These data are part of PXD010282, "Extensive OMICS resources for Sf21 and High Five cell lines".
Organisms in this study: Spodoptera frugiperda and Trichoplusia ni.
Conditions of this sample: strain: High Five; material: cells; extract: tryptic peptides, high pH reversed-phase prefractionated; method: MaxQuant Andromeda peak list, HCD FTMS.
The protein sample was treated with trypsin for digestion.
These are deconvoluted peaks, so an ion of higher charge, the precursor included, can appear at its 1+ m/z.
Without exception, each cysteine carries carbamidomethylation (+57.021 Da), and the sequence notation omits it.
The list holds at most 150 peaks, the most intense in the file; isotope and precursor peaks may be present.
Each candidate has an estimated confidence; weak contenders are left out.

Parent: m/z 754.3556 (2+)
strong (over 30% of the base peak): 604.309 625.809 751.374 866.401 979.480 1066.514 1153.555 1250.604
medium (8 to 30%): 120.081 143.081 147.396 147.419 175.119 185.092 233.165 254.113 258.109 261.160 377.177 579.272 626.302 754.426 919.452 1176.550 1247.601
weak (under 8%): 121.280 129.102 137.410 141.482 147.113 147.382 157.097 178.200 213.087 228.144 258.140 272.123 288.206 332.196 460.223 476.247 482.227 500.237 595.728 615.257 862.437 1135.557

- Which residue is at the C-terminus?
  Residue: arginine (R).

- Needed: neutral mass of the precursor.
  It comes to 1506.697 Da, via (m/z − 1.00728) × 2.

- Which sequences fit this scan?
  - AADPSSLDFGAVSDR - high, 99%

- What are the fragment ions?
  120.081 (imm. F) | 143.081 (b2) | 157.097 (internal-PS-CO) | 175.119 (y1) | 185.092 (internal-PS) | 213.087 (internal-DP) | 254.113 (internal-PSS-H2O) | 258.109 (b3) | 272.123 (internal-PSS) | 377.177 (y3) | 476.247 (y4) | 500.237 (internal-PSSLD) | 604.309 (y6) | 625.809 (y12++) | 751.374 (y7) | 866.401 (y8) | 979.480 (y9) | 1066.514 (y10) | 1153.555 (y11) | 1250.604 (y12)

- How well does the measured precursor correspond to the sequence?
  m/z (calc) = 754.3548; error = +1.1 ppm.